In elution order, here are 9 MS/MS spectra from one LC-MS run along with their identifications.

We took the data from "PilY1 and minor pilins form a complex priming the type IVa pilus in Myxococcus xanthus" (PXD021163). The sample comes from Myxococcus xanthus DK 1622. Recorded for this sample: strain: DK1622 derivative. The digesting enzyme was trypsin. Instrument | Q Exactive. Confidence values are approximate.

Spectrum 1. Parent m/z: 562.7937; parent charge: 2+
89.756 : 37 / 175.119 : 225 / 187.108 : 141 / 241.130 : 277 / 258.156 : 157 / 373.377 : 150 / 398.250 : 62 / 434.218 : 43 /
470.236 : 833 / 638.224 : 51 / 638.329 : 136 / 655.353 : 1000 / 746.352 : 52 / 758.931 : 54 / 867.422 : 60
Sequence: TRPDPAPSQR
Estimated probability: 0.90
Elemental formula: C46H77N17O16 | Monoisotopic mass: 1123.5734 Da | Protein match: Glyoxalase (MXAN_2224, Q1DA78)
Ions assigned: 175.119: y1, 241.130: b2-NH3, 258.156: b2, 434.218: y8++, 470.236: b4, 638.329: b6, 655.353: y6, 867.422: y8

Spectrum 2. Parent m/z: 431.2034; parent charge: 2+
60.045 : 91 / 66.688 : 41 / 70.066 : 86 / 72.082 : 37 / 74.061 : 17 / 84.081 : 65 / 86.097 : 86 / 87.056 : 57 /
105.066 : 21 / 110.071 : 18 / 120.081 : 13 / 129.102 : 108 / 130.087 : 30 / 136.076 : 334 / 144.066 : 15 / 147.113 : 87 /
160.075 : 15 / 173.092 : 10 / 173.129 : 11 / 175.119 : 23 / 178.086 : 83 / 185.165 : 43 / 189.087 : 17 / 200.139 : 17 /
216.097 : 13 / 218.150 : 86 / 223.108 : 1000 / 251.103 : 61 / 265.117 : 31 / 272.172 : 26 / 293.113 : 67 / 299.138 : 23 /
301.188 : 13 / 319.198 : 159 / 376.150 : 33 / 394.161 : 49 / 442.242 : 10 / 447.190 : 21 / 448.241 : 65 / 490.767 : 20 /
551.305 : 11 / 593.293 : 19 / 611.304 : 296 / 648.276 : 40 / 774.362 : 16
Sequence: SYYETAK
Estimated probability: 0.99
Elemental formula: C39H56N8O14 | Monoisotopic mass: 860.3916 Da | Protein match: Cystathionine beta-synthase (MXAN_2041, Q1DAQ3)
Ions assigned: 60.045: a1, 74.061: immonium T, 84.081: immonium K-NH3, 129.102: y1-H2O, 130.087: y1-NH3, 136.076: immonium Y, 147.113: y1, 173.092: internal TA, 200.139: y2-H2O, 218.150: y2, 223.108: a2, 251.103: b2, 265.117: internal YE-CO, 293.113: internal YE, 301.188: y3-H2O, 319.198: y3, 376.150: internal YET-H2O, 394.161: internal YET, 448.241: y4, 593.293: y5-H2O, 611.304: y5, 774.362: y6

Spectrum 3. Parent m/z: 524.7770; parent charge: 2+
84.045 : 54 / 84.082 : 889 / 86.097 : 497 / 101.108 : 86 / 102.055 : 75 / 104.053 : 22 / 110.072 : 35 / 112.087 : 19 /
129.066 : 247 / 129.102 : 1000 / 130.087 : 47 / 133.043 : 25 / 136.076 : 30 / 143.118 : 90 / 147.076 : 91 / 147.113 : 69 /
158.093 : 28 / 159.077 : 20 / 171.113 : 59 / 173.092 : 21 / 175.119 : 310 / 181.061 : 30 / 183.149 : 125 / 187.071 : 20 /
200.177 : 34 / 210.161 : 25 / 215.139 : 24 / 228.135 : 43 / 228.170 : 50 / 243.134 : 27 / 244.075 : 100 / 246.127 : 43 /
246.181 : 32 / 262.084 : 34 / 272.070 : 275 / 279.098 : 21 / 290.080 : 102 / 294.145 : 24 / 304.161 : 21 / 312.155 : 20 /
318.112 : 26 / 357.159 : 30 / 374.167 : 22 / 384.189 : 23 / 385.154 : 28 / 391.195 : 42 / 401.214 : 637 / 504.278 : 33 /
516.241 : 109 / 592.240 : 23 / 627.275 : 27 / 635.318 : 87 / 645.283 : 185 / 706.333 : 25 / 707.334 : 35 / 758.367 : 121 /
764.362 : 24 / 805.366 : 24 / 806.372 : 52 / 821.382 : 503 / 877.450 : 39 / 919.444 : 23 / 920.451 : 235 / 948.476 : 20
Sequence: KVGEMISER
Estimated probability: 0.99
Elemental formula: C43H77N13O15S | Monoisotopic mass: 1047.5383 Da | Protein match: Elongation factor Ts (tsf, Q1D1I0)
Ions assigned: 84.045: immonium E-H2O, 84.082: immonium K-NH3, 86.097: immonium L/I, 101.108: a1, 102.055: immonium E, 104.053: immonium M, 112.087: immonium R-NH3, 158.093: y1-NH3, 175.119: y1, 200.177: a2, 210.161: b2-H2O, 228.170: b2, 304.161: y2, 318.112: internal GEM, 374.167: y3-NH3, 391.195: y3, 504.278: y4, 635.318: y5, 764.362: y6, 821.382: y7, 920.451: y8

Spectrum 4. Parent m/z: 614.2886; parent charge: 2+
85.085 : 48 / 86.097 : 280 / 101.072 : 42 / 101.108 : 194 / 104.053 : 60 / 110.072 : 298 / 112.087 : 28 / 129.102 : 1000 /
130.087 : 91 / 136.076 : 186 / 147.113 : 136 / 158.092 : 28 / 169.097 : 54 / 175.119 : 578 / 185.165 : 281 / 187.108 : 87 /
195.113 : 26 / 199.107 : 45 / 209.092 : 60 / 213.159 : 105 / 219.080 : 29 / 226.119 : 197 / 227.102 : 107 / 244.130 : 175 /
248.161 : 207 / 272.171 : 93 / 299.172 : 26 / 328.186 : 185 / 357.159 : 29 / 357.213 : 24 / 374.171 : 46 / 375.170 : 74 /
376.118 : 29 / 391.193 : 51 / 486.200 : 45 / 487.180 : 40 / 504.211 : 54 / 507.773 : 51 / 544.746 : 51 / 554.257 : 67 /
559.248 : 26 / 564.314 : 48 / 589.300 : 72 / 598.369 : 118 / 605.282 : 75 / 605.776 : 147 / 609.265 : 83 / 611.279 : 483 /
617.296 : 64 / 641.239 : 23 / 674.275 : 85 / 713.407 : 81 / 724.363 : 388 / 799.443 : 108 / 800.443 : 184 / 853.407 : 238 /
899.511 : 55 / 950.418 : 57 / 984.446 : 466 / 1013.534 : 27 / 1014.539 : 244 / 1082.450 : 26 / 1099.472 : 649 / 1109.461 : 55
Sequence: KDMELGYTDR
Estimated probability: 0.99
Elemental formula: C51H82N14O19S | Monoisotopic mass: 1226.5601 Da | Protein match: Isoleucine--tRNA ligase (ileS, Q1CZ22)
Ions assigned: 86.097: immonium L/I, 101.108: a1, 104.053: immonium M, 112.087: immonium R-NH3, 136.076: immonium Y, 158.092: y1-NH3, 175.119: y1, 226.119: b2-H2O, 227.102: b2-NH3, 244.130: b2, 357.159: b3-H2O, 374.171: y3-NH3, 375.170: b3, 376.118: internal DME, 391.193: y3, 486.200: b4-H2O, 504.211: b4, 554.257: y4, 589.300: a5, 605.282: p-H2O++, 605.776: p-NH3++, 611.279: y5, 617.296: b5, 724.363: y6, 853.407: y7, 984.446: y8, 1082.450: y9-NH3, 1099.472: y9
Probable second peptide in the scan: VLDVSNPTKPR, charge 2, m/z 613.35; its peaks: 213.159: b2, 272.171: y2, 328.186: b3, 598.369: y5, 799.443: y7, 1013.534: y9

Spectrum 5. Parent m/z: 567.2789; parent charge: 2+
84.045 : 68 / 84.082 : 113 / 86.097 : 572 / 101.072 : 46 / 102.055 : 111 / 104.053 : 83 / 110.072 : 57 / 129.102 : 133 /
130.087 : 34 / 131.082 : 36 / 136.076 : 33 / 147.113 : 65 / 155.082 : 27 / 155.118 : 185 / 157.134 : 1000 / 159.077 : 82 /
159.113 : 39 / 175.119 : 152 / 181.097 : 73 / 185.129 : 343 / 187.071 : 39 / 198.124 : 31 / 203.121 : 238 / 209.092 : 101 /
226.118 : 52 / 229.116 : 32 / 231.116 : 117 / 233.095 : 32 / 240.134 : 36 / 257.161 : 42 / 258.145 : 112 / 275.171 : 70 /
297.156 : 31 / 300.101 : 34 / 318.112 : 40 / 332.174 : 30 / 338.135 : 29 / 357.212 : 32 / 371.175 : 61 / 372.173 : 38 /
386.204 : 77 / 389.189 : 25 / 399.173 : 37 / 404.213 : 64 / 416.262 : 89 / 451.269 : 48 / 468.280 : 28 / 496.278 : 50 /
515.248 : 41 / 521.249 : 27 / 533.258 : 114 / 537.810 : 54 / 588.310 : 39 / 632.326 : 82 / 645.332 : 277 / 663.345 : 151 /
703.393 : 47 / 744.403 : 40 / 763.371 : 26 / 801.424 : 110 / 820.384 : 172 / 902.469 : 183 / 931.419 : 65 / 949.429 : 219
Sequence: AIEGMVEEQK
Estimated probability: 0.99
Elemental formula: C47H80N12O18S | Monoisotopic mass: 1132.5434 Da | Protein match: Alpha-2-macroglobulin (MXAN_2974, Q1D840)
Ions assigned: 84.045: immonium E-H2O, 84.082: immonium K-NH3, 86.097: immonium L/I, 101.072: immonium Q, 102.055: immonium E, 104.053: immonium M, 129.102: y1-H2O, 130.087: y1-NH3, 147.113: y1, 157.134: a2, 159.077: internal EG-CO, 185.129: b2, 187.071: internal EG, 203.121: internal MV-CO, 229.116: internal VE, 231.116: internal MV, 257.161: y2-H2O, 258.145: y2-NH3, 275.171: y2, 300.101: internal EGM-H2O, 318.112: internal EGM, 386.204: y3-H2O, 404.213: y3, 515.248: y4-H2O, 533.258: y4, 632.326: y5, 763.371: y6, 820.384: y7, 931.419: y8-H2O, 949.429: y8

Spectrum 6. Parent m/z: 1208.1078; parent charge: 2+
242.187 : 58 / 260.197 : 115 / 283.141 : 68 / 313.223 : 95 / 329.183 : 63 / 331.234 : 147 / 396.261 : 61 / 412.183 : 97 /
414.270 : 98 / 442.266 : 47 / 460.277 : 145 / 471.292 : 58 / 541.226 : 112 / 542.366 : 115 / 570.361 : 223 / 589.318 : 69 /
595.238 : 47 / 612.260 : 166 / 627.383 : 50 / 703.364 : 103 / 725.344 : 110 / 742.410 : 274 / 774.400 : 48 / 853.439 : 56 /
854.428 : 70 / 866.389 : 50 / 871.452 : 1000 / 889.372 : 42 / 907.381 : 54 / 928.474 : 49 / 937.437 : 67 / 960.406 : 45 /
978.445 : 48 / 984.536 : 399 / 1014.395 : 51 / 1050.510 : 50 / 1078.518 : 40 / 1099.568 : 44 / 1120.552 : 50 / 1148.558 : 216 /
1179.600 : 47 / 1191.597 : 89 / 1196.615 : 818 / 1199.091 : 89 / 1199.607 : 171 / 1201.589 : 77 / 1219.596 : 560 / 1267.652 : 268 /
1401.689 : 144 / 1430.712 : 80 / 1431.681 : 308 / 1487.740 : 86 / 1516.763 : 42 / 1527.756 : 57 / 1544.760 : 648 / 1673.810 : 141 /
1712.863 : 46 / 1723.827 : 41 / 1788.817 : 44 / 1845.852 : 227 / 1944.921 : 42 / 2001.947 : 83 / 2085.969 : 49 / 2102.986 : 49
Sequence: KLATGVGDEGGYAPDLPANEEALK
Estimated probability: 0.99
Elemental formula: C105H167N27O38 | Monoisotopic mass: 2414.1965 Da | Protein match: Enolase (eno, Q1D401)
Ions assigned: 242.187: b2, 260.197: y2, 283.141: internal PAN, 313.223: b3, 329.183: internal ATGV, 331.234: y3, 396.261: b4-H2O, 412.183: internal PANE, 414.270: b4, 442.266: y4-H2O, 460.277: y4, 471.292: b5, 541.226: internal PANEE, 542.366: a6, 570.361: b6, 589.318: y5, 612.260: internal PANEEA, 627.383: b7, 703.364: y6, 742.410: b8, 774.400: y7, 853.439: b9-H2O, 854.428: b9-NH3, 871.452: b9, 928.474: b10, 984.536: y9, 1078.518: b22++, 1099.568: y10, 1148.558: b12, 1179.600: y11-NH3, 1191.597: a13, 1196.615: y11, 1199.091: p-H2O++, 1201.589: b13-H2O, 1219.596: b13, 1267.652: y12, 1430.712: y13, 1431.681: b15, 1487.740: y14, 1516.763: a16, 1544.760: b16, 1673.810: y16, 1712.863: b18, 1788.817: y17, 1845.852: y18, 1944.921: y19, 2001.947: y20, 2085.969: y21-NH3, 2102.986: y21

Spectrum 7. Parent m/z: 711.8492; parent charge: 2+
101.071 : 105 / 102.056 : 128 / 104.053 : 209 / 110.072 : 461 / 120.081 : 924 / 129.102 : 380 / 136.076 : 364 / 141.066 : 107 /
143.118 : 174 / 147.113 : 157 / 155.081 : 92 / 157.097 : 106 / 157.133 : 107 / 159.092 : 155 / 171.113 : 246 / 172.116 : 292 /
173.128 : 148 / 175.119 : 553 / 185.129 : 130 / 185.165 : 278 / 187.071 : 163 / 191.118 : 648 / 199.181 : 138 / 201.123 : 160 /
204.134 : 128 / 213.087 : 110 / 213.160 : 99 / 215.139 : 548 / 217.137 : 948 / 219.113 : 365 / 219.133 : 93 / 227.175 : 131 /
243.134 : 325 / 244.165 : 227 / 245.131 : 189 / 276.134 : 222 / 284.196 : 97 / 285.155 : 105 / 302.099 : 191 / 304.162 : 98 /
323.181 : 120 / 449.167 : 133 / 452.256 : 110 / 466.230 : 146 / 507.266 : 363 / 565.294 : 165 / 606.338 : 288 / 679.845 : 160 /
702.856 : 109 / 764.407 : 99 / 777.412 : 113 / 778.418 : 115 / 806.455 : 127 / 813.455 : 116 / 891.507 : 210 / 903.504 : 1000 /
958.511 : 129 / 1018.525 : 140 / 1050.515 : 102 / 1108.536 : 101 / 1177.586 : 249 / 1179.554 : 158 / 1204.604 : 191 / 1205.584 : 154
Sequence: AFGEDPSIVGGFAR
Estimated probability: 0.90
Elemental formula: C64H95N17O20 | Monoisotopic mass: 1421.6939 Da | Protein match: Acetyl-coenzyme A carboxylase carboxyl transferase subunit alpha (accA, Q1D555)
Ions assigned: 102.056: immonium E, 120.081: immonium F, 175.119: y1, 191.118: a2, 219.113: b2, 276.134: b3, 302.099: internal GED, 449.167: internal FGED, 452.256: y9++, 507.266: y5, 606.338: y6, 702.856: p-H2O++, 806.455: y8, 903.504: y9, 1018.525: y10, 1204.604: y12

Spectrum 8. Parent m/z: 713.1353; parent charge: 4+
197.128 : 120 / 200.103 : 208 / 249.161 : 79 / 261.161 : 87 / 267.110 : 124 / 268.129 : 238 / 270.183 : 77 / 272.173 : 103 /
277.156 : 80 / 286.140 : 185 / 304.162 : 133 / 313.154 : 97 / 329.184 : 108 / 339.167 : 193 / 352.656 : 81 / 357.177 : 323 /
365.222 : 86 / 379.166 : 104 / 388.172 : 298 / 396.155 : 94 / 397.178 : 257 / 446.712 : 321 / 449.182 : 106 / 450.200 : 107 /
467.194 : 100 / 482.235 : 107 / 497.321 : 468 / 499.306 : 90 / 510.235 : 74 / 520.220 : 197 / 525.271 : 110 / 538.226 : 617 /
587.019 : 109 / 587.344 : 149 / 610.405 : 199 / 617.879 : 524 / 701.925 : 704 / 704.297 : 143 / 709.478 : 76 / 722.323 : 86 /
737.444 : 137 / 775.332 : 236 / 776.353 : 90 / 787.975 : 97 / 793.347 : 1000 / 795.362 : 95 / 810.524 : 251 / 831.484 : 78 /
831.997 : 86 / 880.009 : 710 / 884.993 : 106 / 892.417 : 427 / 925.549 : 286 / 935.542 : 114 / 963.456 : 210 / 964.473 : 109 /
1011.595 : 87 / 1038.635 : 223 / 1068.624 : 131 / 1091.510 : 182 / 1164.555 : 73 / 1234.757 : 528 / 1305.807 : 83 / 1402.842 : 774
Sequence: EHEAAPSAVAQPSTAPAPVIDTVLPKPR
Estimated probability: 0.98
Elemental formula: C126H205N35O40 | Monoisotopic mass: 2848.5083 Da | Protein match: Conserved domain protein (MXAN_5334, Q1D1I9)
Ions assigned: 197.128: internal PV, 200.103: internal AQ, 249.161: y4++, 267.110: b2, 268.129: internal PST-H2O, 272.173: y2, 286.140: internal PST, 313.154: internal QPS, 329.184: internal SAVA, 352.656: b7-H2O++, 357.177: internal PSTA, 365.222: internal PAPV, 388.172: b8-H2O++, 396.155: b3, 397.178: b8++, 446.712: b9++, 449.182: b4-H2O, 467.194: b4, 482.235: b10++, 497.321: y4, 510.235: a5, 520.220: b5-H2O, 525.271: internal PSTAPA, 538.226: b5, 587.019: y17+++, 610.405: y5, 617.879: y11++, 701.925: y13++, 704.297: b7-H2O, 709.478: y6, 722.323: b7, 737.444: y14++, 775.332: b8-H2O, 787.975: y15++, 793.347: b8, 810.524: y7, 831.484: y16++, 880.009: y17++, 892.417: b9, 925.549: y8, 935.542: y18-NH3++, 963.456: b10, 1038.635: y9, 1091.510: b11, 1234.757: y11, 1305.807: y12, 1402.842: y13

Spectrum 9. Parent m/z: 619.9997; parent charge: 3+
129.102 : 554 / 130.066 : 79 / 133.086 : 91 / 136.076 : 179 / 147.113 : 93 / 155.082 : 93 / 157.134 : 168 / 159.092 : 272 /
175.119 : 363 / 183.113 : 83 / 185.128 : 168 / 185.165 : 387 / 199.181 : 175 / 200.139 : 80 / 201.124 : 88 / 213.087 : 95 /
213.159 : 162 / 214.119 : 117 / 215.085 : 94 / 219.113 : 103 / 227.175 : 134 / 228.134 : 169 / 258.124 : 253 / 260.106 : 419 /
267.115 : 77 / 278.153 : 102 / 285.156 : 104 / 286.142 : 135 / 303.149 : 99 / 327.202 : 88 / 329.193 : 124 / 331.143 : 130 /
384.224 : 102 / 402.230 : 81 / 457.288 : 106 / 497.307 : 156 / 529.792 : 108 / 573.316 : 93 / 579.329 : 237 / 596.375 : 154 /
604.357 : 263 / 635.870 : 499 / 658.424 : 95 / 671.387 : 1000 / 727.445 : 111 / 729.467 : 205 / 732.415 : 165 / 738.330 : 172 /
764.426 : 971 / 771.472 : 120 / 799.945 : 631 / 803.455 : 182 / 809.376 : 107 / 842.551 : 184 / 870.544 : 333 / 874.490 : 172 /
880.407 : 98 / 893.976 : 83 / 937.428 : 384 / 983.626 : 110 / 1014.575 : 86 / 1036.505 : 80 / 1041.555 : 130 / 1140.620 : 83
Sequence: AGMAWALVSLERPMAVR
Estimated probability: 0.99
Elemental formula: C82H136N24O21S2 | Monoisotopic mass: 1856.9753 Da | Protein match: TPR domain protein (MXAN_5924, Q1CZW2)
Ions assigned: 159.092: immonium W, 175.119: y1, 260.106: b3, 303.149: a4, 331.143: b4, 529.792: y9++, 573.316: y5, 579.329: y10++, 635.870: y11++, 671.387: y12++, 764.426: y13++, 799.945: y14++, 893.976: y16++, 1041.555: y9-NH3, 1140.620: y10-NH3